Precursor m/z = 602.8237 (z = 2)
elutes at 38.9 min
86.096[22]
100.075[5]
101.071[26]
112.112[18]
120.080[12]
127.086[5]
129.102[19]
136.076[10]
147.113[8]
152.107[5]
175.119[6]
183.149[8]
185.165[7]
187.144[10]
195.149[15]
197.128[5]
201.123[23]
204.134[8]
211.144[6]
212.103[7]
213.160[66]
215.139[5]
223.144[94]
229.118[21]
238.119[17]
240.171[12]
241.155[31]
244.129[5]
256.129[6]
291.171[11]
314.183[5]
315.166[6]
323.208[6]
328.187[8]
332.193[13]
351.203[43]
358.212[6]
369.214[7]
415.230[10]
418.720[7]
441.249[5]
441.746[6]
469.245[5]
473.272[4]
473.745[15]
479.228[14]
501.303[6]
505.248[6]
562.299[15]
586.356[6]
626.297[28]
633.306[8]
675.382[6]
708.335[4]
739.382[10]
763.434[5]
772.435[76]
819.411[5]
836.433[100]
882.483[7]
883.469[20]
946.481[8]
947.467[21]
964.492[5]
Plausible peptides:
1. [Delta:H(2)C(2)]-LTQPIFM[Oxidation]QGK (85%)
Modifications: an acetaldehyde adduct on the N-terminus and oxidation on M7; Mass error: +0.6 ppm; Explained intensity: 72%; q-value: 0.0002
Interpreted peaks: 86.096 = Imm-L/I | 101.071 = Imm-Q | 112.112 = a1 | 120.080 = Imm-F | 129.102 = y1-H2O | 147.113 = y1 | 183.149 = PI-CO internal | 204.134 = y2 | 211.144 = PI internal | 213.160 = a2 | 223.144 = b2-H2O | 241.155 = b2 | 314.183 = y3-H2O | 315.166 = y3-NH3 | 332.193 = y3 | 351.203 = b3-H2O | 358.212 = PIF internal | 369.214 = b3 | 415.230 = y4-CH4SO | 418.720 = y7^2+ | 479.228 = y4 | 505.248 = PIFM[Oxidation] internal | 562.299 = y5-CH4SO | 626.297 = y5 | 633.306 = PIFM[Oxidation]Q internal | 675.382 = y6-CH4SO | 739.382 = y6 | 772.435 = y7-CH4SO | 819.411 = y7-NH3 | 836.433 = y7 | 947.467 = y8-NH3 | 964.492 = y8

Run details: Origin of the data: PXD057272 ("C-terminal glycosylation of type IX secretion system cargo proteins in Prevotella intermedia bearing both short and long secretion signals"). The sample analysed here came from Prevotella intermedia ATCC 25611 = DSM 20706. Sample conditions: strain: ATCC 25611; medium: brain-heart infusion and tryptic soy broth with hemin, vitamin K and cysteine; time: 24 h growth. Cleavage enzyme: trypsin. Mass spectrometer used: Orbitrap Fusion Lumos.